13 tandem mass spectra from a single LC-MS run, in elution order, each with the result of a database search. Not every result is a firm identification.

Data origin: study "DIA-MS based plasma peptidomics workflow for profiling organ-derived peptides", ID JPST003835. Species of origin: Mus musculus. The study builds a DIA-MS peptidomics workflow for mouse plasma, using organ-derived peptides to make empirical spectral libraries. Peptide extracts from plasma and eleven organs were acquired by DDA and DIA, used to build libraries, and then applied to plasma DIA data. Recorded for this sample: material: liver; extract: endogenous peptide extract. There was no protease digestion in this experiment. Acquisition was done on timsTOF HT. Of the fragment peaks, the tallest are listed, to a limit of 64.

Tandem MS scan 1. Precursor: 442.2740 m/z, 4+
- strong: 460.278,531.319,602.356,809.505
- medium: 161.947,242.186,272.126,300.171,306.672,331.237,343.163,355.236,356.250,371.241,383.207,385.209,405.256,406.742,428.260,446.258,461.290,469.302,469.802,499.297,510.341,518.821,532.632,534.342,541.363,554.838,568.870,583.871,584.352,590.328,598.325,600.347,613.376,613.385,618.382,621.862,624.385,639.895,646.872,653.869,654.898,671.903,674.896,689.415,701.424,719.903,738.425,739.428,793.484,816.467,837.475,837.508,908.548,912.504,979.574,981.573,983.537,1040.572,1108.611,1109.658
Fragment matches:
- 331.237: y3 +ALK
- 460.278: y4 +E
- 531.319: y5 +A
- 602.356: y6 +A
- 701.424: y7 +V
- 621.862: y14++
- 355.236: b7++
- 618.382: b14++
- 242.186: y2-H2O
- 983.537: y11-NH3
- 1040.572: y12-NH3
- 584.352: y13-H2O++
- 272.126: AAE internal
- 300.171: GKGG internal
- 343.163: AAEA internal
- 371.241: KGGK internal
- 385.209: AEAL internal
ID: AKKPVGKGGKGGVAAEALK, very likely
Precursor mass error: +5.4 ppm
Backbone bonds with an ion: 7 of 18
Taxon: Mus musculus

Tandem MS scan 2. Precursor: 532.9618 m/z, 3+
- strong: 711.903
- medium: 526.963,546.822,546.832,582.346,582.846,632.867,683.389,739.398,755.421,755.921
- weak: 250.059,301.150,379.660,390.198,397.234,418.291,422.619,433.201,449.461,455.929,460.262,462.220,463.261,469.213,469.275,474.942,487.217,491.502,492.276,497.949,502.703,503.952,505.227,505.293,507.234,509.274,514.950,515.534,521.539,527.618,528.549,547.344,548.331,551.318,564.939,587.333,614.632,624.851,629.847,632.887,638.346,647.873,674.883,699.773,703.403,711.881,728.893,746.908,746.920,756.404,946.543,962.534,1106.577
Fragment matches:
- 551.318: y5
- 638.346: y6 +S
- 739.398: y7 +T
- 546.822: y10++ +PKK
- 582.346: y11++ +A
- 632.867: y12++ +T
- 683.389: y13++ +T
- 455.929: y13+++
- 711.903: y14++ +G
- 755.421: y15++ +S
- 505.227: b6
- 674.883: y13-NH3++
- 746.908: y15-NH3++
- 487.217: b6-H2O
- 526.963: parent-H2O+++
- 582.846: y11++ isotope
- 755.921: y15++ isotope
ID: SSGTTAPKKTSFGSLK, near certain
Precursor mass error: +7.3 ppm
Backbone bonds with an ion: 9 of 15
Taxon: Mus musculus

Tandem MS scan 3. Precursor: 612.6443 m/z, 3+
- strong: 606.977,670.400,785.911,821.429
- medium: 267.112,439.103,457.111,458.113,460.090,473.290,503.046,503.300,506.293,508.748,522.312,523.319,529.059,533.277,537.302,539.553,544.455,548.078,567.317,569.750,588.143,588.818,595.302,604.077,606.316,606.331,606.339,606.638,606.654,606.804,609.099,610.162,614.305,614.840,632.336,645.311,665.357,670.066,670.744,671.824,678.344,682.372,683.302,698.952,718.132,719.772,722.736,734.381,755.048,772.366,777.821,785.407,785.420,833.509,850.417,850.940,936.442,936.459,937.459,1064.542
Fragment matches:
- 606.339: y5
- 821.429: y7 +SQ
- 936.459: y8 +D
- 1064.542: y9 +K
- 678.344: y11++ +YQ
- 785.407: y13++ +TL
- 267.112: b2 +HE
- 772.366: b6
- 606.638: parent-H2O+++
- 785.911: y13++ isotope
- 937.459: y8 isotope
ID: HETLYQKDSQGNLFR, near certain
Precursor mass error: +8.1 ppm
Backbone bonds with an ion: 6 of 14
Taxon: Mus musculus

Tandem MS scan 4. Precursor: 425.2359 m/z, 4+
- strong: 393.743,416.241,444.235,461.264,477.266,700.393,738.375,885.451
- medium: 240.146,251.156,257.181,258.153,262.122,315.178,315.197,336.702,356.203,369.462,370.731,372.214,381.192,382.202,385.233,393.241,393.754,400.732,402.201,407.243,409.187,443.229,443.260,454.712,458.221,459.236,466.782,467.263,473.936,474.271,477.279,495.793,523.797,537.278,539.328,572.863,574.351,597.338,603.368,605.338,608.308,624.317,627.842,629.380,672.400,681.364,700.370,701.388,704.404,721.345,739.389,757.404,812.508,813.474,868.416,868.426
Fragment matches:
- 477.266: y4
- 681.364: y6 +GF
- 738.375: y7 +G
- 885.451: y8 +F
- 443.229: y8++
- 627.842: y12++
- 258.153: b2 +RT
- 444.235: b3 +W
- 315.178: b5++ +KG
- 700.393: b6 +A
- 813.474: b7 +I
- 407.243: b7++
- 721.345: y7-NH3
- 868.416: y8-NH3
- 240.146: b2-H2O
- 416.241: a3
- 409.187: FGGF internal
ID: RTWKGAIFGGFKSKD, near certain
Precursor mass error: +5.6 ppm
Backbone bonds with an ion: 8 of 14
Taxon: Mus musculus

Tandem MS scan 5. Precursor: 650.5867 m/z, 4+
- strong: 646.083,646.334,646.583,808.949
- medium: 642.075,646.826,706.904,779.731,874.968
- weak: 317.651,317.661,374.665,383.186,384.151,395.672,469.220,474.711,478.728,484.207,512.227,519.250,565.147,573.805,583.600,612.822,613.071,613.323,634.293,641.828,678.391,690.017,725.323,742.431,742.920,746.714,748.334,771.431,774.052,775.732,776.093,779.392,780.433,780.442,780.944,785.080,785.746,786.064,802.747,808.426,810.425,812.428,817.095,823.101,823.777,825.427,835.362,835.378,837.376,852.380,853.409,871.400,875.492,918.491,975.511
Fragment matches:
- 678.391: y12++
- 706.904: y13++ +G
- 780.433: y14++ +F
- 808.949: y15++ +G
- 383.186: b7++
- 785.080: b22+++
- 771.431: y14-H2O++
- 634.293: b6-NH3
- 317.651: b6-NH3++
- 748.334: b7-NH3
- 835.362: b8-NH3
- 512.227: b10-NH3++
- 646.083: parent-H2O++++
- 646.334: parent-NH3++++
- 384.151: GPDN internal
- 646.583: parent-NH3++++ isotope
ID: QPRGPDNSMGFGAERKIRQAGVID, very likely
Precursor mass error: +3.5 ppm
Backbone bonds with an ion: 6 of 23
Taxon: Mus musculus

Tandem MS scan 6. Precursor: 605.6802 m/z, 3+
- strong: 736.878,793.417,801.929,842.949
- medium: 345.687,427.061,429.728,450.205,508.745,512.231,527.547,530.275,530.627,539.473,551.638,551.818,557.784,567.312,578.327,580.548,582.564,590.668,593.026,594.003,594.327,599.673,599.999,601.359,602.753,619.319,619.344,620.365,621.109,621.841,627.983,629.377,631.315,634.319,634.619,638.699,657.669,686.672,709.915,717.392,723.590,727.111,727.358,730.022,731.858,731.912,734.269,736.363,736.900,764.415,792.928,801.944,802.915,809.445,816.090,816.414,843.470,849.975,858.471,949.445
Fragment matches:
- 801.929: y15++
- 858.471: y16++ +L
- 621.841: b12++
- 842.949: b16++
- 792.928: y15-H2O++
- 793.417: y15-NH3++
- 599.673: parent-H2O+++
- 599.999: parent-NH3+++
ID: VLSGEDKSNIKAAWGKI-[Amidated], very likely
Precursor mass error: +7.6 ppm
Backbone bonds with an ion: 4 of 16

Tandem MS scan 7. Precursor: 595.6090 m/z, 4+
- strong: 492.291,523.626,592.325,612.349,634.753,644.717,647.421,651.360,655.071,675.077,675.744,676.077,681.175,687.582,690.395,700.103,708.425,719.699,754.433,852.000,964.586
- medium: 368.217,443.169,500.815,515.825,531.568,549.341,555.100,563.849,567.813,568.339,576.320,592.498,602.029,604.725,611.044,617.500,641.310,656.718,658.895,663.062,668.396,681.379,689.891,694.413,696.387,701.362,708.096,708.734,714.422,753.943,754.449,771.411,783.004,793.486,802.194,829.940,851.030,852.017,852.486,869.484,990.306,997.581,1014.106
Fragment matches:
- 869.484: y7
- 997.581: y8 +K
- 689.891: y12++
- 753.943: y13++ +K
- 852.000: y15++ +PV
- 568.339: y15+++
- 611.044: y16+++ +K
- 964.586: y17++ +P
- 675.744: y18+++ +P
- 708.096: y19+++ +P
- 681.379: y12-NH3++
- 676.077: y18+++ isotope
- 690.395: y12++ isotope
- 708.425: y19+++ isotope
- 754.449: y13++ isotope
ID: [Acetyl]-SKPPPKPVKPGQVKVFRALYT, very likely
Precursor mass error: +9.7 ppm
Backbone bonds with an ion: 9 of 20
Taxon: Mus musculus

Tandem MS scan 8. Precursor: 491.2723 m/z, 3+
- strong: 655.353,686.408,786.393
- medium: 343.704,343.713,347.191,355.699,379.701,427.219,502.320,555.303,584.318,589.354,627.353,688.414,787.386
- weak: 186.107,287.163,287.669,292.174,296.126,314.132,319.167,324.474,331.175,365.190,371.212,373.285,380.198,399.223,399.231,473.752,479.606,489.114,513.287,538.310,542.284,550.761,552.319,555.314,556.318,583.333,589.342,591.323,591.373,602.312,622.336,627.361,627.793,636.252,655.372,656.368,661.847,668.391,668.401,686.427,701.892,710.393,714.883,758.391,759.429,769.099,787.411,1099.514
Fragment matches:
- 373.285: y3 +LKL
- 502.320: y4 +E
- 589.354: y5 +S
- 686.408: y6 +P
- 343.704: y6++
- 584.318: b6
- 655.353: b7 +A
- 786.393: b8 +M
- 1099.514: b11 +PSE
- 668.401: y6-H2O
- 661.847: b13-H2O++
- 556.318: a6
- 627.361: a7
- 296.126: PSE-H2O internal
- 314.132: PSE internal
- 427.219: PSEL internal
- 555.314: PSELK internal
ID: AGLRGEAMPSELKL, very likely
Precursor mass error: +5.8 ppm
Backbone bonds with an ion: 6 of 13
Taxon: Mus musculus

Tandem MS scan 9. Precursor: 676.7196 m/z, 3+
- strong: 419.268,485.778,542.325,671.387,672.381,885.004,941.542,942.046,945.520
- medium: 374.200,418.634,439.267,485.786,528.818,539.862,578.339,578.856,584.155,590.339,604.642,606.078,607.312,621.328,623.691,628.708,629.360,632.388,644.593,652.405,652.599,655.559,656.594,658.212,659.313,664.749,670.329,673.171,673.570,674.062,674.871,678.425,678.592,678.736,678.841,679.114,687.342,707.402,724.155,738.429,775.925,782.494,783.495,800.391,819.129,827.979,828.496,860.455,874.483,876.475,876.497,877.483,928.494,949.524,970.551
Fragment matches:
- 374.200: y3 +NLQ
- 874.483: y7
- 945.520: y8 +A
- 782.494: b8
- 970.551: b10 +MG
- 485.778: b10++
- 542.325: b11++ +L
- 707.402: b14++ +AMK
- 827.979: b16++ +LQ
- 885.004: b17++ +N
- 941.542: b18++ +L
- 928.494: y8-NH3
- 876.497: b17-NH3++
- 942.046: b18++ isotope
ID: GKLKIAGNMGLAMKLQNLQ, very likely
Precursor mass error: -0.7 ppm
Backbone bonds with an ion: 8 of 18
Taxon: Mus musculus

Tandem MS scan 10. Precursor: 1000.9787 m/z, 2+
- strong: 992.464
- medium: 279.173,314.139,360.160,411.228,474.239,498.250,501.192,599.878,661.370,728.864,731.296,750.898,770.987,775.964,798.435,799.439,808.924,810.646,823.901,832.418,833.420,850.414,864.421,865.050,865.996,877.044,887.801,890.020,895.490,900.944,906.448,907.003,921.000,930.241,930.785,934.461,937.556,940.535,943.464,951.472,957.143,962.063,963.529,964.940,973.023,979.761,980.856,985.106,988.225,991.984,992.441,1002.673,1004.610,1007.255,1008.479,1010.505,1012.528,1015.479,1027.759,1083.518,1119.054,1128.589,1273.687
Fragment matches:
- 501.192: y4
- 731.296: y6 +TE
- 661.370: b5
- 798.435: b6 +H
- 895.490: b7 +P
- 1010.505: b8 +D
- 750.898: b12++
- 832.418: b13++ +Y
- 934.461: b15++ +FG
- 823.901: b13-NH3++
- 991.984: parent-H2O++
- 992.464: parent-NH3++
ID: QFRKTHPDIFTEYFGD, very likely
Precursor mass error: +0.0 ppm
Backbone bonds with an ion: 8 of 15
Taxon: Mus musculus

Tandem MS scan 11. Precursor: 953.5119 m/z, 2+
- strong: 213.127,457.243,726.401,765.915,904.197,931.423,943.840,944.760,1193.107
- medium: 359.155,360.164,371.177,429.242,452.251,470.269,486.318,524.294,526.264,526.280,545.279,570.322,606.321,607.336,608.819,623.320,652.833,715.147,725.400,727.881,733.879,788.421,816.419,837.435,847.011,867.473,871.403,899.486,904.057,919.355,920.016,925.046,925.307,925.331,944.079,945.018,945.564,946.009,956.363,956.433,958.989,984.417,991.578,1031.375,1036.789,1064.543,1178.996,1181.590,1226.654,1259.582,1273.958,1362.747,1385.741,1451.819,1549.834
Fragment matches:
- 452.251: y4
- 1362.747: y12
- 725.400: y13++ +S
- 867.473: y16++ +NAV
- 457.243: b5
- 727.881: b14++
- 765.915: y14-H2O++
- 526.264: b6-H2O
- 623.320: b7-H2O
ID: ATNAVSPLKEQIMAFASK, toss-up

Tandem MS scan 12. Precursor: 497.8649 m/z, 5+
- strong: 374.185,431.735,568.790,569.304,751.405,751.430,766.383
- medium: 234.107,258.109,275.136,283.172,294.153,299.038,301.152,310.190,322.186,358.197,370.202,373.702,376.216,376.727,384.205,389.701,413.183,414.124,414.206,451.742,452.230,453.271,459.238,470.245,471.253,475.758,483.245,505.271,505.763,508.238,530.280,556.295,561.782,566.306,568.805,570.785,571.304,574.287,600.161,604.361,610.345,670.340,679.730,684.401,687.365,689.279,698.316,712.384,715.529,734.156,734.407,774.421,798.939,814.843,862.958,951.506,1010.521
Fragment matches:
- 751.430: y6
- 376.216: y6++
- 475.758: y8++ +AQ
- 568.790: y10++ +DA
- 374.185: b3 +MKN
- 470.245: b8++
- 1010.521: b9 +A
- 505.763: b9++
- 452.230: y3-NH3
- 734.407: y6-NH3
- 431.735: y7-NH3++
- 561.782: b10-NH3++
- 258.109: DAA internal
- 322.186: AHL internal
- 566.306: PFAHL internal
ID: MKNPFAHLAEPLDAAQPGKRFF, very likely
Precursor mass error: +5.8 ppm
Backbone bonds with an ion: 6 of 21
Taxon: Mus musculus

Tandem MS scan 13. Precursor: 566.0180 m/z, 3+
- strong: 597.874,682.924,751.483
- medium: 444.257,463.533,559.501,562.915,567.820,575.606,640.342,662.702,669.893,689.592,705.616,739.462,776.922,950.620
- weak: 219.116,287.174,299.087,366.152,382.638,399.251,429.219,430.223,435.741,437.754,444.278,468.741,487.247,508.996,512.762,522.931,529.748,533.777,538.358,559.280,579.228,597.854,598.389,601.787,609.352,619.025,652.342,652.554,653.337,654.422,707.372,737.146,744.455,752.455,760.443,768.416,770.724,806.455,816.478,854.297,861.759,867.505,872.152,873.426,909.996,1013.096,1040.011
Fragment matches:
- 654.422: y6
- 751.483: y7 +P
- 950.620: y9 +AK
- 597.874: y11++ +PF
- 682.924: y13++ +GI
- 739.462: y14++ +L
- 219.116: b2 +AF
- 752.455: b15-H2O++
ID: AFLGIPFAKPPVGLLR, very likely
Precursor mass error: +5.1 ppm
Backbone bonds with an ion: 6 of 15
Taxon: Mus musculus